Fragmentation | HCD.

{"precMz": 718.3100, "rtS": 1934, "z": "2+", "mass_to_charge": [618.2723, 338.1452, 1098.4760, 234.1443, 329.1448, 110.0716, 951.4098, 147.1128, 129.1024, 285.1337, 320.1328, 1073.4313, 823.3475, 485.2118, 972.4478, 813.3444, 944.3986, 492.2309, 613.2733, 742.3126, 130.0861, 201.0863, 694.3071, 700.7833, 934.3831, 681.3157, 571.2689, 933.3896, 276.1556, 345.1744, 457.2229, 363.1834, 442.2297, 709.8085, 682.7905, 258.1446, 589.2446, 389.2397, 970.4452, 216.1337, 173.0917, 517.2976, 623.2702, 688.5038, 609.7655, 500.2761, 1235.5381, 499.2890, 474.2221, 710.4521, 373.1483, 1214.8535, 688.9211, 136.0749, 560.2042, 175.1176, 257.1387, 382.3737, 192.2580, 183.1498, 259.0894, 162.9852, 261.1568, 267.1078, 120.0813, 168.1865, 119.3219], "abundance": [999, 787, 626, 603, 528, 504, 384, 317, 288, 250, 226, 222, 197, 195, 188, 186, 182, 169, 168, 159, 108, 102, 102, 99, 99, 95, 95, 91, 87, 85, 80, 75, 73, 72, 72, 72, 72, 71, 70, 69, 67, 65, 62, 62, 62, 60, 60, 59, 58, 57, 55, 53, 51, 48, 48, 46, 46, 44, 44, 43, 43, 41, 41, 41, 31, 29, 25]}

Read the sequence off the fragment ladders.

With a charge of 2+, the precursor at m/z 718.3100 amounts to 1434.605 Da as a neutral molecule.

y series read C-terminus first; origin at water plus a proton (19.018):
y1 147.1128: +128.0950 = K
y2 234.1443: +87.0315 = S
y3 363.1834: +129.0391 = E
y4 492.2309: +129.0475 = E
y5 623.2702: +131.0393 = M
y6 694.3071: +71.0369 = A
y7 823.3475: +129.0404 = E
y8 951.4098: +128.0623 = Q
y9 1098.4760: +147.0662 = F
y10 1235.5381: +137.0621 = H
From: last y ion; to: whole peptide (MH+); difference: 200.07 = a gap that could be A + E

b-ion series, N-terminus onward, starting at 1.007 (a proton):
b2 201.0863: +200.0790 = a gap that could be A + E
b3 338.1452: +137.0589 = H
b4 485.2118: +147.0666 = F
b5 613.2733: +128.0615 = Q
b6 742.3126: +129.0393 = E
b7 813.3444: +71.0318 = A
b8 944.3986: +131.0542 = M
b9 1073.4313: +129.0327 = E
Step from the final b ion to the whole peptide (MH+ - H2O): 344.17 = an open gap

Together the steps give <200.0790>HFQEAMEESK, with each open stretch written as its mass.

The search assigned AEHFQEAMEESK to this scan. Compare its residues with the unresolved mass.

AE weighs 200.080, for the gap of 200.0790.
Calculated mass 1434.609 Da; observed 1434.605 Da.

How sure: firm
Marked peaks: 110.0716 -> immonium H | 120.0813 -> immonium F | 129.1024 -> y1-H2O | 130.0861 -> y1-NH3 | 147.1128 -> y1 | 173.0917 -> a2 | 201.0863 -> b2 | 216.1337 -> y2-H2O | 234.1443 -> y2 | 257.1387 -> int HF-CO | 267.1078 -> int EH | 285.1337 -> int HF | 320.1328 -> b3-H2O | 329.1448 -> int QEA | 338.1452 -> b3 | 345.1744 -> y3-H2O | 363.1834 -> y3 | 474.2221 -> y4-H2O | 485.2118 -> b4 | 492.2309 -> y4 | 609.7655 -> y10-NH3 2+ | 613.2733 -> b5 | 618.2723 -> y10 2+ | 623.2702 -> y5 | 682.7905 -> y11 2+ | 694.3071 -> y6 | 742.3126 -> b6 | 813.3444 -> b7 | 823.3475 -> y7 | 933.3896 -> y8-H2O | 934.3831 -> y8-NH3 | 944.3986 -> b8 | 951.4098 -> y8 | 1073.4313 -> b9 | 1098.4760 -> y9 | 1235.5381 -> y10